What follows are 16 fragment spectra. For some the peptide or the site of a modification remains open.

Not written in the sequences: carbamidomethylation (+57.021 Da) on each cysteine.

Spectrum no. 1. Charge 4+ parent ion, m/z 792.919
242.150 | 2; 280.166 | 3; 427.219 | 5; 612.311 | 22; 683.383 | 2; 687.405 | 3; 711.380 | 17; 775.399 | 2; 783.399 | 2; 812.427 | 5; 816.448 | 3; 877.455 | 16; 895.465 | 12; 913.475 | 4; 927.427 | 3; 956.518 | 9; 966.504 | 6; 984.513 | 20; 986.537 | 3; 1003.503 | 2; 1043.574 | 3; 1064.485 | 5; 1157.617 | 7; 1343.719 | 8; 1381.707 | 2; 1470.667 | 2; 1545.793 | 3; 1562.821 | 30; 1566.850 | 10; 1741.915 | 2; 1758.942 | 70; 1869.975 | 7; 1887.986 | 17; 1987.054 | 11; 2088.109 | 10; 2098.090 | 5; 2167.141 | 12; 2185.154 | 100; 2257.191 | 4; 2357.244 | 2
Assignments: y14 1562.821, y16 +PV 1758.942, y17 +E 1887.986, y18 +V 1987.054, y19 +T 2088.109, y20 +P 2185.154, y22 +TA 2357.244, b6 612.311, b7 +V 711.380, b8 +T 812.427, b9 +T 913.475, b10 +A 984.513, y14-NH3 1545.793, y16-NH3 1741.915, y17-H2O 1869.975, y20-H2O 2167.141, b9-H2O 895.465, b10-H2O 966.504, a7 683.383, a10 956.518, PTVE internal 427.219
Candidate: RAESPAVTTAPTVEPVPAEWQQGPARPVAR (90%)
Order not fixed by the main ion series: R1-A6, P15-V16, P17-R30

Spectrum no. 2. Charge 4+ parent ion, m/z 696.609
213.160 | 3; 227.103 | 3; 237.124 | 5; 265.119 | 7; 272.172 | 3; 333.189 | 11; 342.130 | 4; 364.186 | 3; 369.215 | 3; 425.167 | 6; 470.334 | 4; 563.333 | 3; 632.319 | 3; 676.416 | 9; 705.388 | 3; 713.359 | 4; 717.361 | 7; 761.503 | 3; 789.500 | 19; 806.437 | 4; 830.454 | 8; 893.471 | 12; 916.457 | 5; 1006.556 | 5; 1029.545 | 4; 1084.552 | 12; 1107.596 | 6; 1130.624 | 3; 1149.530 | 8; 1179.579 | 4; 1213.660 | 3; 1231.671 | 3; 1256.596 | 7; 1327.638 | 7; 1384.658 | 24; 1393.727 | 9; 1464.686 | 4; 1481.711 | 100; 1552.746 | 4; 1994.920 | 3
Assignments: y3 +GTR 333.189, y7 713.359, y11 1084.552, y13 +GD 1256.596, y14 +A 1327.638, y15 +G 1384.658, y16 +P 1481.711, y17 +A 1552.746, y21 1994.920, y24^2 +HLL 1179.579, b5 563.333, b6 +L 676.416, b7 +L 789.500, b10 +PED 1130.624, b11 +T 1231.671, y16-NH3 1464.686, b11-H2O 1213.660, a7 761.503, PE internal 227.103, PED internal 342.130
Candidate: LQALHLLPEDTAPGAGDSAGRPAPDGTR (90%)
Order not fixed by the main ion series: L1-L4, P8-D10, G16-D17, S18-R21, P22-D25, G26-R28

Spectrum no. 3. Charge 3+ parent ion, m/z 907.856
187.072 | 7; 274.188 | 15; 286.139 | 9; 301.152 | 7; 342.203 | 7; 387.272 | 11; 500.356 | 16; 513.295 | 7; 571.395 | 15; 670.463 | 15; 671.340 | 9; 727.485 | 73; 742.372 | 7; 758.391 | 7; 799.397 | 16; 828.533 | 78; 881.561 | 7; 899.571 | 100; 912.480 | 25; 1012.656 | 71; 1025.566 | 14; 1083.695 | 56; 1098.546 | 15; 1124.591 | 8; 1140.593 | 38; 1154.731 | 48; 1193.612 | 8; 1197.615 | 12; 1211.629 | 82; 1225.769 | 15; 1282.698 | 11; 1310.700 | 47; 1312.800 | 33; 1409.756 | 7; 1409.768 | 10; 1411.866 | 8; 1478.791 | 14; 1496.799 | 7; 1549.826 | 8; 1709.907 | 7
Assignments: y2 +VR 274.188, y3 +L 387.272, y4 +L 500.356, y5 +A 571.395, y6 +V 670.463, y7 +G 727.485, y8 +T 828.533, y9 +A 899.571, y10 +I 1012.656, y11 +A 1083.695, y12 +A 1154.731, y13 +A 1225.769, y14 +S 1312.800, y15 +V 1411.866, b2 +GE 187.072, b6 671.340, b7 +Q 799.397, b8 +L 912.480, b9 +L 1025.566, b10 +D 1140.593, b11 +A 1211.629, b12 +V 1310.700, b13 +V 1409.768, b14 +S 1496.799, b17 +AAA 1709.907, y9-H2O 881.561, b11-H2O 1193.612, b14-H2O 1478.791, b15-H2O 1549.826, a12 1282.698, DAV internal 286.139, SAAA internal 301.152, LLD internal 342.203
Candidate: GEQDKLQLLDAVVSAAAIATGVALLVR (99%)
Order not fixed by the main ion series: G1-E2, Q3-L6, V26-R27

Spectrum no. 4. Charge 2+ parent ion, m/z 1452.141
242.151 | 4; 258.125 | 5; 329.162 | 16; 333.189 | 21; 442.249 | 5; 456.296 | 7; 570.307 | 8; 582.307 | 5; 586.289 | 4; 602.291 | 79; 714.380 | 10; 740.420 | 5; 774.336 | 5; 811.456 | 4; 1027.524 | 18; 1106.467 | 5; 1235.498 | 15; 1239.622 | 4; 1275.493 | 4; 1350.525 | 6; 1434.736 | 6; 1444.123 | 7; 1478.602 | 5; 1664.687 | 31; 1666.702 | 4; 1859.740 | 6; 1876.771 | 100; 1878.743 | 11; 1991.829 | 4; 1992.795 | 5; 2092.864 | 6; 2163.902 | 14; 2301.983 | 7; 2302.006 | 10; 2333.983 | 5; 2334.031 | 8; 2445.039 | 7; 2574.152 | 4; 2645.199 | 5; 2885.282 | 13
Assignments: y3 +SAR 333.189, y6 +GPD 602.291, y8 +GD 774.336, y11 +NMS 1106.467, y12 +E 1235.498, y13 +D 1350.525, y14 +K 1478.602, y16 +GE 1664.687, y18 +PD 1876.771, y20 +TD 2092.864, y21 +A 2163.902, y23 +GL 2333.983, b2 +WA 258.125, b3 +A 329.162, b4 +L 442.249, b5 +Q 570.307, b7 +GL 740.420, b8 +A 811.456, b10 +TD 1027.524, b12 +PD 1239.622, b22 2301.983, y18-NH3 1859.740, y24-NH3 2445.039, LQ internal 242.151
Candidate: WAALQGLATDPDGEKDENMSGDGPDSAR (99%)
Order not fixed by the main ion series: W1-A2, G6-L7, T9-D10, P11-D12, G13-E14, N18-S20, G21-D22, G23-D25, S26-R28

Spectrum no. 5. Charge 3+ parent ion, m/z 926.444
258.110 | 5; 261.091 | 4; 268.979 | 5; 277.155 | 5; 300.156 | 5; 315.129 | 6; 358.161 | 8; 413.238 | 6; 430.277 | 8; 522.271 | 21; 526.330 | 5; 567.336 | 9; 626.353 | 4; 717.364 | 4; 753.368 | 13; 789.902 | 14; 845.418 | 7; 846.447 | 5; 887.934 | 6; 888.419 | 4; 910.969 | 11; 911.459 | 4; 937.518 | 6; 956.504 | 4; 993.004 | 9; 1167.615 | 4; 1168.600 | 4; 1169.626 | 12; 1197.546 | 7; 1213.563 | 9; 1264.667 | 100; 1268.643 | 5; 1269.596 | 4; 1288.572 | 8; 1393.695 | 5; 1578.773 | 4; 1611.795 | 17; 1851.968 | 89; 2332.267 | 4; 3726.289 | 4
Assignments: y7 753.368, y11 1288.572, y14 +PLL 1611.795, y15^2 +Y 887.934
Candidate: VFAEQEGLEYPLLSDFWPHGEASR (60%)

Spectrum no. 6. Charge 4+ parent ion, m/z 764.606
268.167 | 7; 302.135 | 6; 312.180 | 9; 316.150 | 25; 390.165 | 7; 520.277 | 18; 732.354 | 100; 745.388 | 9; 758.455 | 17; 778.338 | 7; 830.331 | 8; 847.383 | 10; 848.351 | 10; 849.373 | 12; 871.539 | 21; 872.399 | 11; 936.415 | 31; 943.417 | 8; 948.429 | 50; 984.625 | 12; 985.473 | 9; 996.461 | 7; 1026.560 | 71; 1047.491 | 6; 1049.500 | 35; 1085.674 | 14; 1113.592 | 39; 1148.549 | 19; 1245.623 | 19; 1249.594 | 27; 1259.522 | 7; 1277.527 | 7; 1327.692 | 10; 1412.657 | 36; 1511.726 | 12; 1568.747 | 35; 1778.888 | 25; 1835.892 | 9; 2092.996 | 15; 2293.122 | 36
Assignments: y2 +HR 312.180, y4 +AH 520.277, y6 +PD 732.354, y7 +D 847.383, y8 +T 948.429, y9 +V 1047.491, y10 +T 1148.549, y11 +T 1249.594, y12 +Y 1412.657, y13 +V 1511.726, y14 +G 1568.747, y16 +PI 1778.888, y17 +G 1835.892, b9 848.351, b14 1277.527, b9-H2O 830.331, b10-H2O 943.417, b14-H2O 1259.522, GPI internal 268.167, VTD internal 316.150, PYE internal 390.165
Candidate: GSGGPYEEALGDSGPIGVYTTVTDPDAHHR (90%)
Order not fixed by the main ion series: G1-A9, L10-S13, P15-I16, P25-D26, A27-H28, H29-R30

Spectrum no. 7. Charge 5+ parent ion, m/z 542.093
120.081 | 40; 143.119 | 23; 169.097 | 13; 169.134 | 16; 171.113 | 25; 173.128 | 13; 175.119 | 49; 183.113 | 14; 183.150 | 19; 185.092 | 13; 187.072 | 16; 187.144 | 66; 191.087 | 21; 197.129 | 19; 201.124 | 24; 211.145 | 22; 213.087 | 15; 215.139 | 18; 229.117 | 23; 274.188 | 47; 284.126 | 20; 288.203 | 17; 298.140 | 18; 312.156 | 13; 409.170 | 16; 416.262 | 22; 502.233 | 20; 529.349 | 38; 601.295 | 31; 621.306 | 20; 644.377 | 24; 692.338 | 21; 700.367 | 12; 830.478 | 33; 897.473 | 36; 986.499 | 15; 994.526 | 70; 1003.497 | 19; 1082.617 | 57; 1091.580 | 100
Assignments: y1 +R 175.119, y2 +L 288.203, y8 897.473, y9 +P 994.526, y10 +P 1091.580, b4 502.233, b5 +V 601.295, b6 +V 700.367, b9 +TMA 1003.497
Candidate: TRDEVVTMAVTSVLIPPSAAGHWLR (90%)
Order not fixed by the main ion series: T1-E4, T7-A9, V10-I15, S18-W23

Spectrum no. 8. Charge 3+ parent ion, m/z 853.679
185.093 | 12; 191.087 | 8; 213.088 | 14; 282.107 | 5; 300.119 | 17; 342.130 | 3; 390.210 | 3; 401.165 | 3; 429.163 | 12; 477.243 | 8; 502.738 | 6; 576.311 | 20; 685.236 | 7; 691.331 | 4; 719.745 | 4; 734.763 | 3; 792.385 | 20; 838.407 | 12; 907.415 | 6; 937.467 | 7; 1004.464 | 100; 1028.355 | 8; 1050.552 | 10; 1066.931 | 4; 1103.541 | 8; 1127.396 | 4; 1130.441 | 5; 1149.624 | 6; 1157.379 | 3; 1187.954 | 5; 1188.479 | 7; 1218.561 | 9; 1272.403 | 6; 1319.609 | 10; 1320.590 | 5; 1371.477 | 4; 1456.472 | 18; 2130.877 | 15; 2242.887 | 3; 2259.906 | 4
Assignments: y4 390.210, y5 +S 477.243, y6 +V 576.311, y7 +D 691.331, y8 +T 792.385, y9 +D 907.415, y10 +P 1004.464, y10^2 502.738, y11 +V 1103.541, y12 +D 1218.561, y13 +T 1319.609, y20 2130.877, y21 +E 2259.906, b2 +SP 185.093, b3 +D 300.119, b4 +E 429.163, y21-NH3 2242.887, b3-H2O 282.107, b13-H2O^2 719.745, a4 401.165, PD internal 213.088, PDE internal 342.130
Candidate: SPDEGDDEEEHTDVPDTDVSGTGR (99%)
Order not fixed by the main ion series: S1-P2, G5-H11, G21-R24

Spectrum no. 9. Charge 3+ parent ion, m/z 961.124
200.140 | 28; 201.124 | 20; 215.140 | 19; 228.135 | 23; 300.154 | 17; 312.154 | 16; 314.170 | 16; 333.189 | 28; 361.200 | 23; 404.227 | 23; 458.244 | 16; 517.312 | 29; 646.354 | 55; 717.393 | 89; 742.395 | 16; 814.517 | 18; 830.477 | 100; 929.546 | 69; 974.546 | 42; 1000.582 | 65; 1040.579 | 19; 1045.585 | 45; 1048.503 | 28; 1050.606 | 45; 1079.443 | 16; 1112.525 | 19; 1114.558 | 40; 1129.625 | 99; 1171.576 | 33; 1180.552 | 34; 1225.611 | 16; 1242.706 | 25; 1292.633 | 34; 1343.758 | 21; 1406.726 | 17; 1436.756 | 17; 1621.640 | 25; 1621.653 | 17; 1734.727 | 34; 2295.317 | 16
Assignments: y3 +ASR 333.189, y4 +A 404.227, y5 +I 517.312, y6 +E 646.354, y7 +A 717.393, y8 +I 830.477, y9 +V 929.546, y10 +A 1000.582, y11 +E 1129.625, y12 +I 1242.706, y13 +T 1343.758, b2 +TV 201.124, b11 1079.443, b17-H2O 1621.653, b18-H2O 1734.727, TI internal 215.140, GAV internal 228.135, EAV internal 300.154, IEA internal 314.170
Candidate: TVGDMSCTGAVDSDAATIEAVIAEIAASR (90%)
Order not fixed by the main ion series: T1-V2, G3-V11, D12-A16, A27-R29

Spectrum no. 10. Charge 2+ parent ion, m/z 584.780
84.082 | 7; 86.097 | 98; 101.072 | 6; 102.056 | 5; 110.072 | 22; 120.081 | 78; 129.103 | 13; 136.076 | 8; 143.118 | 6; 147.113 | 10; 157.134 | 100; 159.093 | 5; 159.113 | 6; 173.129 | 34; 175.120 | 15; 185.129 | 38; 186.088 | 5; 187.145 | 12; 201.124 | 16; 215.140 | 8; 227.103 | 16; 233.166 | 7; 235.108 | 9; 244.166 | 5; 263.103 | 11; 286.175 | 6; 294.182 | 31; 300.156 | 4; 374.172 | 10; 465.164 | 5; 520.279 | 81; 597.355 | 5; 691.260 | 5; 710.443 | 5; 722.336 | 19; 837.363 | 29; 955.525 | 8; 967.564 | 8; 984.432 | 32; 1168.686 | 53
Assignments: y1 +K 147.113, y2 +F 294.182, y4 +PE 520.279, y6 +SD 722.336, y7 +D 837.363, y8 +F 984.432, b2 +AL 185.129, y1-H2O 129.103, a2 157.134, PE internal 227.103, FD-CO internal 235.108, FD internal 263.103, PEF internal 374.172, FDSD internal 465.164, K-NH3 immonium 84.082, L/I immonium 86.097, E immonium 102.056, F immonium 120.081
Candidate: ALFDSDPEFK (99%)
Order not fixed by the main ion series: A1-L2, S5-D6, P7-E8

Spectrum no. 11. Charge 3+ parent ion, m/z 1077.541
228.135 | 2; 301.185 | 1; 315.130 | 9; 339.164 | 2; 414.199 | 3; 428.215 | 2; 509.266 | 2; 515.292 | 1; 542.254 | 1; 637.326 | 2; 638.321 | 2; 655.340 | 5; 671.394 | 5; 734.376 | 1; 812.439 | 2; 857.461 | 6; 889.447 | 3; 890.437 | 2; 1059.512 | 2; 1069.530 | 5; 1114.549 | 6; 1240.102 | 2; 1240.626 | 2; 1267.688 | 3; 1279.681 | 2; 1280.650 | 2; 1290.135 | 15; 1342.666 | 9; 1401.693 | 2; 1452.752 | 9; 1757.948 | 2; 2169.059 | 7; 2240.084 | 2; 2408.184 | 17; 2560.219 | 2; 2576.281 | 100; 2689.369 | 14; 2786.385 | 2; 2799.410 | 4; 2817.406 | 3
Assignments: y5 515.292, y6 +R 671.394, y8 +AD 857.461, y10 +PD 1069.530, y21 2169.059, y22 +A 2240.084, y24 +PA 2408.184, y25^2 +A 1240.102, y26 +P 2576.281, y27 +L 2689.369, y28 +Q 2817.406, b3 +GEQ 315.130, b4 +V 414.199, b5 +Q 542.254, b6 +L 655.340, b26 2560.219, y28-H2O 2799.410, b6-H2O 637.326, b6-NH3 638.321, b7-H2O 734.376, QV internal 228.135
Candidate: GEQVQLPAPAAPAGELFEGLGEPDADRPTAAR (90%)
Order not fixed by the main ion series: G1-Q3, P9-A10, P12-E22, P23-D24, A25-D26, P28-R32

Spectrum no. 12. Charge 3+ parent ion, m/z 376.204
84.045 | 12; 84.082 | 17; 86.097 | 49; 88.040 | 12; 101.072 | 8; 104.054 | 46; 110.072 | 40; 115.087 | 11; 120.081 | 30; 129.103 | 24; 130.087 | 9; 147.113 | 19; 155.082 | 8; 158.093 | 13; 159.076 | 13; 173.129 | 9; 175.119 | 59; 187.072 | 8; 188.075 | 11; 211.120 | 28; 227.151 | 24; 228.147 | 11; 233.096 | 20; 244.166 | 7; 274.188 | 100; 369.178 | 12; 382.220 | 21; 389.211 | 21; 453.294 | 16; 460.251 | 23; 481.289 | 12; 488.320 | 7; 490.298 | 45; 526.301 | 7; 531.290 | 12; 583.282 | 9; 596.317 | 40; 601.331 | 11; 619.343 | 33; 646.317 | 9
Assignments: y1 +R 175.119, y2 +V 274.188, y3 +D 389.211, y4 +A 460.251, y5 +A 531.290, y6 +D 646.317, b2 +AR 228.147, b4 +PG 382.220, b5 +V 481.289, b6 +D 596.317, y1-NH3 158.093, b2-NH3 211.120, a5 453.294, PG internal 155.082, DA-CO internal 159.076, DA internal 187.072, PGVD internal 369.178, D immonium 88.040
Candidate: ARPGVDAADVR (99%)
Order not fixed by the main ion series: A1-R2, P3-G4

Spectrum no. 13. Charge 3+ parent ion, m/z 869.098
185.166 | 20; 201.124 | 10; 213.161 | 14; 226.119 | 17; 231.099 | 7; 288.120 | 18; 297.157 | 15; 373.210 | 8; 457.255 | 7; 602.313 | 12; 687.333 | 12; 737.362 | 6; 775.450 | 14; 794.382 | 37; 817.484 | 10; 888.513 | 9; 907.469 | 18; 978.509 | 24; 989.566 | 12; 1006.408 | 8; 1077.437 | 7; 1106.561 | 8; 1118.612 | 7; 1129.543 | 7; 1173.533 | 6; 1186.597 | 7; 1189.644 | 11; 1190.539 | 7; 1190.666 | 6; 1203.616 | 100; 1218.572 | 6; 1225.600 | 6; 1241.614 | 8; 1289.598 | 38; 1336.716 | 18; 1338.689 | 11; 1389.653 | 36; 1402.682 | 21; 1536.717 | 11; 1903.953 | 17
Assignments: y6 737.362, y7 +G 794.382, y8 +I 907.469, y9 +A 978.509, y10 +Q 1106.561, y11 +P 1203.616, y11^2 602.313, b2 +VI 213.161, b12 1218.572, b13 +A 1289.598, b14 +L 1402.682, y11-NH3 1186.597, b13-CH4SO 1225.600, b14-CH4SO 1338.689, a2 185.166, PQ internal 226.119, PQA internal 297.157
Candidate: VIGSFTHGSM[Oxidation]ANALPQAIGAQFTDR (90%)
Order not fixed by the main ion series: V1-I2, G3-N12, A20-R25

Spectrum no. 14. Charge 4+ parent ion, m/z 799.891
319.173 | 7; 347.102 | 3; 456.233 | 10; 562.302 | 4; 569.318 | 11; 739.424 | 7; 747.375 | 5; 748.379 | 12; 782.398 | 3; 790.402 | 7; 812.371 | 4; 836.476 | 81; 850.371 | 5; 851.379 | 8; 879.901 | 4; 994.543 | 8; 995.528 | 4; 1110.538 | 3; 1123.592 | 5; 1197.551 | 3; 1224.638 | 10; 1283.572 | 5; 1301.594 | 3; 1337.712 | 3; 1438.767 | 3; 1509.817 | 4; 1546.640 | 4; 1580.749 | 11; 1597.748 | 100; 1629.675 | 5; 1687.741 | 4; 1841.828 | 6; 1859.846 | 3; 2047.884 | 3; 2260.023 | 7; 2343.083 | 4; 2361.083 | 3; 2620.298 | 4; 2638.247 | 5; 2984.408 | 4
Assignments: y3 +GSR 319.173, y4 +H 456.233, y5 +L 569.318, y7 +GI 739.424, y8 +P 836.476, y10 +GT 994.543, y11 +E 1123.592, y11^2 562.302, y12 +T 1224.638, y13 +L 1337.712, y14 +T 1438.767, y15 +A 1509.817, y30 2984.408, b17 1687.741, b18^2 +A 879.901, b19 +T 1859.846, b23 2260.023, b24 +T 2361.083, y27-H2O 2620.298, b19-H2O 1841.828, b24-H2O 2343.083, GCE internal 347.102
Candidate: LVGCEPGGHGVETGEHAATLTEGTPGILHGSR (90%)
Order not fixed by the main ion series: L1-V2, G3-A17, G26-I27, G30-R32

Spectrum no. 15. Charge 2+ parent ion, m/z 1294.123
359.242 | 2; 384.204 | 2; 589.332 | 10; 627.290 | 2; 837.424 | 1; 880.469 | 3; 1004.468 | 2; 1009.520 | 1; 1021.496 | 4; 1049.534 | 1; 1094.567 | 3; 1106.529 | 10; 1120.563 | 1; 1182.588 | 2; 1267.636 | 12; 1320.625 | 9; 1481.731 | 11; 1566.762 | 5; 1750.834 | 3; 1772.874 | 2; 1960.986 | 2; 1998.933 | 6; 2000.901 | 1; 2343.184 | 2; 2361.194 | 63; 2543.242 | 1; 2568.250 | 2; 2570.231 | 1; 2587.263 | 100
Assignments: y3 +ALR 359.242, y5 +TE 589.332, y9 1021.496, y10 +V 1120.563, y11 +F 1267.636, y13 +VD 1481.731, y16 +PGD 1750.834, y18 +PL 1960.986, y21 +PFR 2361.194, b5 627.290, b7 +PL 837.424, b10 +PGD 1106.529, b12 +VD 1320.625, b14 +FV 1566.762, b18 1998.933, y9-NH3 1004.468, y21-H2O 2343.184, precursor 2587.263
Candidate: [Gln->pyro-Glu]-QDPFRPLPGDVDFVPYGDTEALR (90%)
Order not fixed by the main ion series: Q1-D2, P3-R5, P6-L7, P8-D10, V11-D12, P15-D18, T19-E20, A21-R23

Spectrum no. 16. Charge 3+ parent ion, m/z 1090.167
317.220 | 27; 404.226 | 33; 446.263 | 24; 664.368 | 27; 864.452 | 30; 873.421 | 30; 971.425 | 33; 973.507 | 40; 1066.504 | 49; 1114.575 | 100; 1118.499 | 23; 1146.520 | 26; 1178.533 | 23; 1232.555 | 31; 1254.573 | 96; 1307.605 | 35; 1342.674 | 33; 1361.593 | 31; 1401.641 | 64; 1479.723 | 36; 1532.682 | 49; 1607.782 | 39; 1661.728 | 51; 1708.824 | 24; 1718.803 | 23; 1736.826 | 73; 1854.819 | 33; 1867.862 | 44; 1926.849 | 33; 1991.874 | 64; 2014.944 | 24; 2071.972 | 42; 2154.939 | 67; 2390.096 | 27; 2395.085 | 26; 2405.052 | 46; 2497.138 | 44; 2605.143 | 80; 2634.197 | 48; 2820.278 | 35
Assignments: y3 +AVK 317.220, y4 +E 446.263, y6 +FA 664.368, y8 +AE 864.452, y10 +SD 1066.504, y12 +GM 1254.573, y13 +F 1401.641, y14 +M 1532.682, y15 +E 1661.728, y17 +HQ 1926.849, y19 +PM 2154.939, y22 +TLQ 2497.138, y23 +H 2634.197, y24 +W 2820.278, b7 873.421, b9 +LQ 1114.575, b11 +PM 1342.674, b12 +H 1479.723, b13 +Q 1607.782, b14 +E 1736.826, b15 +M 1867.862, b16 +F 2014.944, b17 +G 2071.972, b20 +MSD 2405.052, b22 +AE 2605.143, b14-H2O 1718.803, a14 1708.824
Candidate: LAYTWHTLQPMHQEMFGMSDAEFAEAVK (99%)
Order not fixed by the main ion series: L1-T4, L8-Q9, P10-M11, S19-D20, A21-E22, F23-A24, A26-K28

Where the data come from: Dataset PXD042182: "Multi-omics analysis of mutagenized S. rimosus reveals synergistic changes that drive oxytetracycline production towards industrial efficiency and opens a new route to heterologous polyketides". The material is from Streptomyces rimosus subsp. rimosus. Peptides were produced with trypsin as the protease. The mass spectrometer used for acquisition was Q Exactive HF. Where isotope peaks gave a fragment's charge, it was converted to its singly charged m/z.